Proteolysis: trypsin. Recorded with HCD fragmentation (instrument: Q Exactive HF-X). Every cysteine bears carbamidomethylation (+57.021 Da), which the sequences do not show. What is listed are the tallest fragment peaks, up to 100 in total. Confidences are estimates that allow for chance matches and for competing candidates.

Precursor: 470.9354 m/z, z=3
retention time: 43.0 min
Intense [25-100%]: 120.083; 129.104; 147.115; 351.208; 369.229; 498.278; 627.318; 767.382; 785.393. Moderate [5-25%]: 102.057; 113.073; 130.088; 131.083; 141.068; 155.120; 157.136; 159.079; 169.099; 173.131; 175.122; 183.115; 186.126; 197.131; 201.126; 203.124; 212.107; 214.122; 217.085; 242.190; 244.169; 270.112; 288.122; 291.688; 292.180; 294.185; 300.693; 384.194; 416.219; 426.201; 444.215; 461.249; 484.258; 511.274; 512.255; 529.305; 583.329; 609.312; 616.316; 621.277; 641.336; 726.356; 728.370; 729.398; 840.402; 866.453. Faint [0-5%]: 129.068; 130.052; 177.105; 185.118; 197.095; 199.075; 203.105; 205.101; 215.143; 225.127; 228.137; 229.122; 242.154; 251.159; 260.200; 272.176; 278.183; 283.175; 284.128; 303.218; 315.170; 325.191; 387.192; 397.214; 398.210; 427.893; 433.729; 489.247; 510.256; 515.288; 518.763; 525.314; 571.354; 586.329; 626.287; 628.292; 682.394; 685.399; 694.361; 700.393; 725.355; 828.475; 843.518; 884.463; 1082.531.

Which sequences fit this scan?
GFKPDALVVDPPR
Probability correct: 0.99

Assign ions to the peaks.
y1 (175.122), y2 (272.176), y3 (369.229), y3++ (185.118), y4 (484.258), y5 (583.329), y6 (682.394), b2 (205.101), b6 (616.316), b7 (729.398), b8 (828.475), a2 (177.105), F immonium (120.083)
Another precursor seems to contribute: IKASEVGTEFGFK (3+), giving y1 (147.115), b2 (242.190), y2 (294.185), y3 (351.208), y4 (498.278), b5 (529.305), y5 (627.318), b7 (685.399), y6 (728.370), y7 (785.393), y8 (884.463)